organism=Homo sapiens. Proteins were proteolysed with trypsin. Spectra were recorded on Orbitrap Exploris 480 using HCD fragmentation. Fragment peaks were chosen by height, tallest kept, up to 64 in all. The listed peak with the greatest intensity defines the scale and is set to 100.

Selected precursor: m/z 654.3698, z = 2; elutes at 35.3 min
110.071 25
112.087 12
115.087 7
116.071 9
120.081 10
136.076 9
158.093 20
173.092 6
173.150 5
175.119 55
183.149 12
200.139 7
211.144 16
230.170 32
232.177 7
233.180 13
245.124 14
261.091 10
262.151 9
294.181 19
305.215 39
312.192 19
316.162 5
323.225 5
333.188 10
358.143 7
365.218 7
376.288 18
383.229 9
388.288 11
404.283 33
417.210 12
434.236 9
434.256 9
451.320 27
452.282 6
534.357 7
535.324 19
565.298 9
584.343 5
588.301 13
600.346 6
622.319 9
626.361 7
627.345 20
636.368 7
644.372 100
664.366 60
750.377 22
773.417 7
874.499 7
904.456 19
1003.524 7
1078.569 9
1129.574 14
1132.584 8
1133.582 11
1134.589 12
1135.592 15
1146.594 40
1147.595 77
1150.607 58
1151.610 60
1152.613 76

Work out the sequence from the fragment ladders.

The precursor, m/z 654.3698 with charge state 2+, has neutral mass 1306.725 Da.

y ions read from the C-terminal end; the starting point is water plus a proton (19.018):
y1 175.119: +156.101 = R
y2 262.151: +87.032 = S
y3 333.188: +71.037 = A
y4 434.236: +101.048 = T
y6 644.372: +210.136 = a gap that may be L/I + P (this step gives no order)
y7 773.417: +129.045 = E
y8 904.456: +131.039 = M
The whole peptide (MH+) lies 403.28 above the last y ion, matching V with the terminal +304.21

b fragments, read from the N-terminus, starting with one proton (1.007):
b1 404.283: +403.276 = V with the terminal +304.21
b2 535.324: +131.041 = M
b3 664.366: +129.042 = E
b5 874.499: +210.133 = a gap that may be L/I + P (this step gives no order)

Reading, N- to C-terminus: [+304.2071]-VME[gap 210.133]TASR (unresolved stretches are given as masses).

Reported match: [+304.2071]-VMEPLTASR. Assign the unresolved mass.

- PL: calculated 210.137, observed 210.133
Peptide mass: 1306.724 Da (calculated).

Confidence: confident
Peak labels:
y1	175.119
y2	262.151
y3	333.188
y4	434.236
y6	644.372
y7	773.417
y8	904.456
b1	404.283
b2	535.324
b3	664.366
b5	874.499
y1-NH3	158.093
y2-NH3	245.124
y3-NH3	316.162
y4-NH3	417.210
y6-H2O	626.361
y6-NH3	627.345
a1	376.288
a3	636.368
internal PLT-H2O	294.181
internal PLT	312.192
internal MEP	358.143
internal PLTA	383.229
immonium R-NH3	112.087
tag ion	305.215